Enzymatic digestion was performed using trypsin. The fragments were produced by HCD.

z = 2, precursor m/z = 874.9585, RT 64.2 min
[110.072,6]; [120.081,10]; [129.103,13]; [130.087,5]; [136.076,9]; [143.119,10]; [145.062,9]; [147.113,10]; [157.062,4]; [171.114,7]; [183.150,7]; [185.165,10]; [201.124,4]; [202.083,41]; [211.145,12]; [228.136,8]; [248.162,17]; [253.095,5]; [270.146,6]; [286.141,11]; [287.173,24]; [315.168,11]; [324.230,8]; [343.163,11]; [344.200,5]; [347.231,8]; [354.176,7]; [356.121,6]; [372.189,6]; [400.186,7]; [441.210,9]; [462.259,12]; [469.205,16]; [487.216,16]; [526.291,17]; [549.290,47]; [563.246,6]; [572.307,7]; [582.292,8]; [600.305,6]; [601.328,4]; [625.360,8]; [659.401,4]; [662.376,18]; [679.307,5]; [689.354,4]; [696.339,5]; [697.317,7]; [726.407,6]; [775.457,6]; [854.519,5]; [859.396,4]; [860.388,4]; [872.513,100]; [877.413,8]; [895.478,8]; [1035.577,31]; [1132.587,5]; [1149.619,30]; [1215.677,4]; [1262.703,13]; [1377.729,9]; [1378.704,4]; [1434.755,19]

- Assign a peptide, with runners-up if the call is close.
  - SGGLGDLNYPLISDVTK, 0.99

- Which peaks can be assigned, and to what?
  129.103 → y1-H2O
130.087 → y1-NH3
136.076 → Imm-Y
143.119 → int. GL-CO
145.062 → b2
147.113 → y1
171.114 → int. GL
183.150 → int. PL-CO
201.124 → int. IS
202.083 → b3
211.145 → int. PL
228.136 → int. LN
248.162 → y2
286.141 → int. LGD
287.173 → a4
315.168 → b4
324.230 → int. PLI
343.163 → int. DLN
347.231 → y3
354.176 → b5-H2O
372.189 → b5
400.186 → int. GDLN
462.259 → y4
469.205 → b6-H2O
487.216 → b6
526.291 → int. PLISD
549.290 → y5
572.307 → a7
582.292 → b7-H2O
600.305 → b7
625.360 → int. PLISDV
662.376 → y6
696.339 → b8-H2O
697.317 → b8-NH3
775.457 → y7
859.396 → b9-H2O
860.388 → b9-NH3
872.513 → y8
877.413 → b9
1035.577 → y9
1132.587 → y10-NH3
1149.619 → y10
1262.703 → y11
1377.729 → y12
1434.755 → y13

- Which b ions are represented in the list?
  b2, b3, b4, b5, b6, b7 and b9.

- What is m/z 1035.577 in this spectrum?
  The signal at m/z 1035.577 is annotated y9: the last 9 residues (YPLISDVTK), charge 1+.

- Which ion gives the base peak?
  The identity of the m/z 872.513 peak is y8: the last 8 residues (PLISDVTK), charge 1+.